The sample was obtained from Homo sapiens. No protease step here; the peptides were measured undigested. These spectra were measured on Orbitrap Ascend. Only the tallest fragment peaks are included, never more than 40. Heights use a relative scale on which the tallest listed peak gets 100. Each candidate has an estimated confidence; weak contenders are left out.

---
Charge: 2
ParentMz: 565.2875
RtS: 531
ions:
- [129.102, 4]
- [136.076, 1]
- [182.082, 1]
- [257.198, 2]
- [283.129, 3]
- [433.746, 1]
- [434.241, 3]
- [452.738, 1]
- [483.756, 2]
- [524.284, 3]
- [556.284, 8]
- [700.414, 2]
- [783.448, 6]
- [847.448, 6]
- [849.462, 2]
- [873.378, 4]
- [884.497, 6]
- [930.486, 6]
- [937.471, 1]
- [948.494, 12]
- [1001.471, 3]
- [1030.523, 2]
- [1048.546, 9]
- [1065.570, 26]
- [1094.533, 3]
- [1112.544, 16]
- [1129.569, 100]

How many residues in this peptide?
Residue count: 9.

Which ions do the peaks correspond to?
* 182.082 = y1 +Y
* 283.129 = y2 +T
* 873.378 = y7
* 1001.471 = y8 +K
* 257.198 = b2 +KK
* 700.414 = b6
* 847.448 = b7 +M[Oxidation]
* 948.494 = b8 +T
* 937.471 = y8-CH4SO
* 783.448 = b7-CH4SO
* 884.497 = b8-CH4SO
* 930.486 = b8-H2O
* 556.284 = prec-H2O^2
* 1129.569 = prec
* 136.076 = Imm-Y

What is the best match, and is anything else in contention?
KKKNSNM[Oxidation]TY (almost certain)

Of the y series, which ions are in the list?
y1, y2, y7 and y8.

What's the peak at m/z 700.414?
The peak at m/z 700.414 is b6: the first 6 residues (KKKNSN), charge 1+.

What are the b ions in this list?
b2, b6, b7 and b8.